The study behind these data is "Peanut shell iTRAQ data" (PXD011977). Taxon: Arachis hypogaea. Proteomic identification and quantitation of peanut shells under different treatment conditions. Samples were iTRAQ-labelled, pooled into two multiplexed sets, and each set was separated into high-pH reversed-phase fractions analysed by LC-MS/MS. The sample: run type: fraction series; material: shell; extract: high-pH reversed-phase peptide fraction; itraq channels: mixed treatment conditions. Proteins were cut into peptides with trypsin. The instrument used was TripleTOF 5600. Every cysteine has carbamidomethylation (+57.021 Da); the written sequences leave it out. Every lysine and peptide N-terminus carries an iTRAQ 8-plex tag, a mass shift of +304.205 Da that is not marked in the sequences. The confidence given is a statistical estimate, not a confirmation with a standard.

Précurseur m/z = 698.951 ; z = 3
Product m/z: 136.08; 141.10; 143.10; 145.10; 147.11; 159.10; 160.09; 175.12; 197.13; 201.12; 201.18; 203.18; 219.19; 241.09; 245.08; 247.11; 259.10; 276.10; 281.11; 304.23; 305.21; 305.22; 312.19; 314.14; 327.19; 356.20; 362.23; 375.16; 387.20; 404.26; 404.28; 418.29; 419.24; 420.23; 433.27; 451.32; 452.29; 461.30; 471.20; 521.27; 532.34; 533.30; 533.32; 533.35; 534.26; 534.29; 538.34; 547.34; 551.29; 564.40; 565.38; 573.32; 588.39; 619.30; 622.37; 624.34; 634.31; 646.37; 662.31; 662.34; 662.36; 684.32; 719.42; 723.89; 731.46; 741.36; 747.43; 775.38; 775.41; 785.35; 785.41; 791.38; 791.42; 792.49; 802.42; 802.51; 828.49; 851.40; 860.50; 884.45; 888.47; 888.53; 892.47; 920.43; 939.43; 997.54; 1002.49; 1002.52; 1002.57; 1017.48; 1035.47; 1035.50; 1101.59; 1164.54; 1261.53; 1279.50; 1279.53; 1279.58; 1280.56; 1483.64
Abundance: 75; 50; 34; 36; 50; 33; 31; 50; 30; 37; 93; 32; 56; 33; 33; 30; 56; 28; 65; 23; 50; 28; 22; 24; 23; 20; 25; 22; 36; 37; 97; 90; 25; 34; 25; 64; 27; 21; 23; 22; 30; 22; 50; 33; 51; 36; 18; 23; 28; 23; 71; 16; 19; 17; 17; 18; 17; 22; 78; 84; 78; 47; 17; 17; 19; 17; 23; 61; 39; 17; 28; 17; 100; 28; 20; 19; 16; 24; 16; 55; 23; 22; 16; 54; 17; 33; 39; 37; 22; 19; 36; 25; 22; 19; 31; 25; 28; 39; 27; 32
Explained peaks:
  281.11 y2 +FD
  404.28 b1 +V
  533.32 b2 +E
  662.36 b3 +E
  791.42 b4 +E
  920.43 b5 +E
  1035.47 b6 +D
  1164.54 b7 +E
  1279.53 b8 +D
  1483.64 b10 +FG
  1017.48 b6-H2O
  1261.53 b8-H2O
  305.21 whole tag
Top hit: VEEEEDEDFGMSLFD
P(correct): 99%
Calculated mass: 2093.8930 Da | Explained intensity: 19% | Backbone bonds with an ion: 10 of 14 | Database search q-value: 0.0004 | Precursor neutral mass: 2093.831 Da